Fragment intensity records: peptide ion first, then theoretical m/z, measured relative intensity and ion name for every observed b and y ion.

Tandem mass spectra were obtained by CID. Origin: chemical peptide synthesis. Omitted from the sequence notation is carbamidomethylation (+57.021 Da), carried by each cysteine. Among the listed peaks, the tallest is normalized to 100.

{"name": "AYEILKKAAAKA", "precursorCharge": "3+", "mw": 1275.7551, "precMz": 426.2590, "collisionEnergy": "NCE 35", "masses": [218.1499, 235.1077, 280.1818, 289.1870, 344.2292, 360.2242, 364.1503, 400.7713, 431.2613, 457.3133, 459.2764, 477.2344, 494.7949, 521.8346, 530.3135, 559.3562, 590.3184, 594.3610, 603.3663, 687.4512], "heights": [1, 8, 2, 2, 3, 7, 3, 7, 4, 11, 3, 52, 2, 100, 4, 6, 2, 13, 18, 1], "annotation": ["y(2)", "b(2)", "y(6)++", "y(3)", "y(7)++", "y(4)", "b(3)", "y(8)++", "y(5)", "y(9)++", "b(8)++", "b(4)", "b(9)++", "y(10)++", "b(10)++", "y(6)", "b(5)", "b(11)++", "y(11)++", "y(7)"]}

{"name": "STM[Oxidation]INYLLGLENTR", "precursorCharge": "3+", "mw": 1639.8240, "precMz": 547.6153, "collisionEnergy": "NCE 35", "masses": [175.1190, 189.0870, 260.1297, 276.1666, 316.6718, 336.1224, 345.1825, 390.2096, 401.7245, 449.2065, 458.2665, 519.2521, 563.2494, 596.8196, 632.3362, 653.3617, 689.3577, 726.3127, 777.4033, 802.4418, 839.3968, 952.4808, 1009.5023, 1122.5863], "heights": [9, 8, 8, 5, 9, 34, 9, 19, 23, 29, 5, 100, 25, 6, 43, 14, 86, 49, 5, 19, 63, 20, 44, 3], "annotation": ["y(1)", "b(2)", "y(4)++", "y(2)", "y(5)++", "b(3)", "y(6)++", "y(3)", "y(7)++", "b(4)", "y(8)++", "y(4)", "b(5)", "y(10)++", "y(5)", "y(11)++", "y(6)", "b(6)", "y(13)++", "y(7)", "b(7)", "b(8)", "b(9)", "b(10)"]}

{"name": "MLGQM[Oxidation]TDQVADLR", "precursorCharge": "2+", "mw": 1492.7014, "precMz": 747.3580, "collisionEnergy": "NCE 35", "masses": [245.1318, 288.2030, 302.1533, 403.2299, 430.2119, 474.2671, 532.7557, 573.3355, 577.2473, 596.7850, 625.2957, 678.2949, 681.8377, 701.3940, 793.3219, 816.4210, 917.4687, 921.3805, 1020.4489, 1064.5040, 1091.4860, 1192.5626, 1206.5129, 1249.5841, 1319.5970, 1362.6682], "heights": [10, 100, 3, 42, 11, 83, 14, 45, 17, 18, 76, 5, 36, 45, 22, 43, 80, 15, 38, 84, 27, 5, 79, 50, 18, 2], "annotation": ["b(2)", "y(2)", "b(3)", "y(3)", "b(4)", "y(4)", "y(9)++", "y(5)", "b(5)", "y(10)++", "y(11)++", "b(6)", "y(12)++", "y(6)", "b(7)", "y(7)", "y(8)", "b(8)", "b(9)", "y(9)", "b(10)", "y(10)", "b(11)", "y(11)", "b(12)", "y(12)"]}

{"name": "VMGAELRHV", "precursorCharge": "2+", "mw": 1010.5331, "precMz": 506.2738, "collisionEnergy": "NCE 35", "masses": [231.1162, 255.1452, 262.6688, 288.1376, 327.1901, 359.1747, 362.7086, 379.2049, 391.2194, 411.2463, 447.7343, 456.7396, 488.2173, 524.3303, 601.3014, 653.3729, 724.4100, 757.4025, 781.4315, 894.4614, 912.4720], "heights": [13, 8, 2, 9, 3, 5, 2, 2, 66, 11, 88, 100, 53, 15, 2, 18, 6, 7, 65, 8, 4], "annotation": ["b(2)", "y(2)", "y(4)++", "b(3)", "y(5)++", "b(4)", "y(6)++", "b(7)++", "y(7)++", "y(3)", "b(8)++", "y(8)++", "b(5)", "y(4)", "b(6)", "y(5)", "y(6)", "b(7)", "y(7)", "b(8)", "y(8)"]}

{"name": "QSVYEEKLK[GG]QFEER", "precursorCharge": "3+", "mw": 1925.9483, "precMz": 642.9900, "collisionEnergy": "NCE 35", "masses": [216.0979, 304.1616, 315.1663, 354.6692, 433.2041, 475.7382, 478.2296, 532.2802, 580.2725, 596.3276, 607.2722, 610.3195, 660.8489, 674.3488, 708.3311, 725.3702, 806.9019, 812.4043, 856.4361, 899.9521, 950.4690, 977.4938, 1063.5531], "heights": [2, 35, 4, 3, 20, 19, 1, 23, 27, 36, 2, 3, 100, 1, 40, 54, 68, 3, 29, 13, 7, 3, 3], "annotation": ["b(2)", "y(2)", "b(3)", "y(5)++", "y(3)", "y(6)++", "b(4)", "y(7)++", "y(4)", "y(8)++", "b(5)", "b(9)++", "y(9)++", "b(10)++", "y(5)", "y(10)++", "y(11)++", "b(12)++", "y(12)++", "y(13)++", "y(6)", "b(8)", "y(7)"]}

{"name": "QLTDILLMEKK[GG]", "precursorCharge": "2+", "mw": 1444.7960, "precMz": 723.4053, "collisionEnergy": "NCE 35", "masses": [242.1499, 261.1557, 343.1976, 381.7126, 389.2507, 438.2546, 458.2245, 494.7966, 518.2933, 552.3101, 571.3086, 593.3311, 602.8339, 649.3338, 659.3760, 684.3926, 762.4178, 797.4767, 875.5019, 928.5172, 988.5859, 1057.5598, 1103.6129, 1185.6548, 1204.6606, 1317.7446], "heights": [6, 79, 3, 4, 24, 3, 9, 12, 45, 9, 15, 11, 14, 100, 24, 22, 81, 22, 83, 11, 32, 8, 8, 60, 25, 3], "annotation": ["b(2)", "y(1)", "b(3)", "y(5)++", "y(2)", "y(6)++", "b(4)", "y(7)++", "y(3)", "y(8)++", "b(5)", "b(10)++", "y(9)++", "y(4)", "y(10)++", "b(6)", "y(5)", "b(7)", "y(6)", "b(8)", "y(7)", "b(9)", "y(8)", "b(10)", "y(9)", "y(10)"]}

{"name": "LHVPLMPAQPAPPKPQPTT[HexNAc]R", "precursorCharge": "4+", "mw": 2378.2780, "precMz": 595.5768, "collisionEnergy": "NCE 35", "masses": [350.2187, 394.7280, 408.8909, 430.2466, 464.9209, 494.2758, 507.6071, 542.8022, 560.3555, 564.3064, 568.3203, 578.3208, 580.2937, 612.8328, 648.3513, 677.3464, 691.3960, 696.8777, 710.3856, 760.9070, 796.4255, 844.9520, 859.4858, 987.5444], "heights": [2, 5, 3, 10, 71, 66, 9, 5, 3, 28, 2, 18, 2, 33, 4, 3, 36, 100, 3, 5, 2, 1, 5, 11], "annotation": ["b(3)", "b(7)++", "y(9)+++", "b(8)++", "y(11)+++", "b(9)++", "y(12)+++", "b(10)++", "b(5)", "y(8)++", "b(16)+++", "b(11)++", "y(3)", "y(9)++", "y(10)++", "y(4)", "b(6)", "y(11)++", "y(18)+++", "y(12)++", "y(13)++", "y(14)++", "b(8)", "b(9)"]}

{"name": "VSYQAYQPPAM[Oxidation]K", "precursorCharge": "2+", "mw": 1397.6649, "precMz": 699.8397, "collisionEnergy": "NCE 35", "masses": [294.1482, 462.2381, 478.2296, 525.2579, 549.2667, 559.2908, 606.7896, 650.3055, 687.3494, 712.3301, 840.3887, 850.4128, 921.4499, 937.4414, 1049.5084, 1105.5312, 1252.5667], "heights": [1, 3, 3, 2, 8, 100, 11, 2, 11, 7, 60, 19, 12, 2, 2, 3, 4], "annotation": ["y(2)", "y(4)", "b(4)", "y(9)++", "b(5)", "y(5)", "y(10)++", "y(11)++", "y(6)", "b(6)", "b(7)", "y(7)", "y(8)", "b(8)", "y(9)", "b(10)", "b(11)"]}